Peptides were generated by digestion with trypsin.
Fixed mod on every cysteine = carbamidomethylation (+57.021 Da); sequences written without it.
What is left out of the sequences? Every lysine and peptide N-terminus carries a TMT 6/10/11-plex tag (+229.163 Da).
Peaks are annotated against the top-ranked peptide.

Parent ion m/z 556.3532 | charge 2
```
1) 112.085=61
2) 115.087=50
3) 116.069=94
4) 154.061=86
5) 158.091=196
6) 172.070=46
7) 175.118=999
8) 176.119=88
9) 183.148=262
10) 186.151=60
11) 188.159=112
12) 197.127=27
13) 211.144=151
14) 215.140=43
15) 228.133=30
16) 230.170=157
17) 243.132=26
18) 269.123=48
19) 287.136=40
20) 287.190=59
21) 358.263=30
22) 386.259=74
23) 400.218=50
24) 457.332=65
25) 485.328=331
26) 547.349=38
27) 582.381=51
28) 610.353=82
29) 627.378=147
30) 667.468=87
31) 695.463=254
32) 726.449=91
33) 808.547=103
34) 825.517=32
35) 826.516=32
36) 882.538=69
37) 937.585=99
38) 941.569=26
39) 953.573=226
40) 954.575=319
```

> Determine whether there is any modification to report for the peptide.
No, none.

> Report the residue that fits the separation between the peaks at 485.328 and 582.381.
With a residue mass of 97.053, proline (P) matches the gap of 97.053.

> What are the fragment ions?
112.085 -> imm R-NH3 | 158.091 -> y1-NH3 | 175.118 -> y1 | 176.119 -> y1 isotope | 183.148 -> PL-CO internal | 197.127 -> VP internal | 211.144 -> PL internal | 215.140 -> LE-CO internal | 230.170 -> whole tag | 243.132 -> LE internal | 287.136 -> y2-NH3 | 287.190 -> b1 | 358.263 -> a2 | 386.259 -> b2 | 400.218 -> y3-NH3 | 457.332 -> a3 | 485.328 -> b3 | 547.349 -> parent-H2O^2 | 582.381 -> b4 | 610.353 -> y5-NH3 | 627.378 -> y5 | 667.468 -> a5 | 695.463 -> b5 | 726.449 -> y6 | 808.547 -> b6 | 825.517 -> y7 | 826.516 -> y7 isotope | 937.585 -> b7

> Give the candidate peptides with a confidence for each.
1. GVVPLLER [99%]

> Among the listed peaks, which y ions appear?
y1, y5, y6 and y7.

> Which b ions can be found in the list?
b1, b2, b3, b4, b5, b6 and b7.